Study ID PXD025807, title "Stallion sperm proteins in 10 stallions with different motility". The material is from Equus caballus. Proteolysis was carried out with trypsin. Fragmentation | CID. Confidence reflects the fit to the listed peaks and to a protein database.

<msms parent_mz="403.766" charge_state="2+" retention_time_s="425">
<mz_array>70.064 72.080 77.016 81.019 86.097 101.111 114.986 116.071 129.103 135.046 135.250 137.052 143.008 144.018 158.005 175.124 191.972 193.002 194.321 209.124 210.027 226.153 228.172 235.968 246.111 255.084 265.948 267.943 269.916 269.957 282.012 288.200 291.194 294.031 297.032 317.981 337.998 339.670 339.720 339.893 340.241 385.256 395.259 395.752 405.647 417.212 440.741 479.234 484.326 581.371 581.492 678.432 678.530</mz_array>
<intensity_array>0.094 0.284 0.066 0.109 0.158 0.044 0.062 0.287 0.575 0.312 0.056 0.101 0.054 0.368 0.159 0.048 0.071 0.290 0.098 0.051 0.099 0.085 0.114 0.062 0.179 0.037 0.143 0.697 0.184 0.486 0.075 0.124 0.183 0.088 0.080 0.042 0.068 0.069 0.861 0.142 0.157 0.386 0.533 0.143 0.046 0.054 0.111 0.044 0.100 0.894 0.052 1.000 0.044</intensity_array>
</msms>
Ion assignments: 288.20: y2 | 385.26: y3 | 484.33: y4 | 581.37: y5 | 291.19: y5^2+ | 678.43: y6 | 339.72: y6^2+ | 226.15: b2 | 395.26: p-17^2+ | 70.06: Imm-P | 72.08: Imm-V | 86.10: Imm-L/I
Top candidate: KPPVPLR, very strong
Mods: none
Chemical formula: C38H67N11O8
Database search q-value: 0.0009
Residues the ladder does not order: L6-R7